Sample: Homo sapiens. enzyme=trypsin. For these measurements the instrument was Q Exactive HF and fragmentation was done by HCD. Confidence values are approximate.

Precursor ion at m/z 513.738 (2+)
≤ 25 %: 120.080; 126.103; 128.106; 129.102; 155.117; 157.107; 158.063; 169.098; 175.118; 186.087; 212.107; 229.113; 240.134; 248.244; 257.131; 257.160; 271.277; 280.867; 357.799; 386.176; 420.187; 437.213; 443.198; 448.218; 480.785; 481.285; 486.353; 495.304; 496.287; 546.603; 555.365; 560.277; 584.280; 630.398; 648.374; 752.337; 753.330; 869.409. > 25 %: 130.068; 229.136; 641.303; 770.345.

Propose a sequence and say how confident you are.
[Delta:H(2)C(2)]-MVEGFFDR, fairly confident, 85%

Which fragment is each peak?
175.118 = y1, 437.213 = y3, 584.280 = y4, 641.303 = y5, 770.345 = y6, 869.409 = y7, 158.063 = b1, 257.131 = b2, 386.176 = b3, 443.198 = b4, 157.107 = y1-H2O, 420.187 = y3-NH3, 752.337 = y6-H2O, 130.068 = a1, 229.136 = a2, 120.080 = immonium F

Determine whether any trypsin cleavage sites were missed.
Missed sites: 0.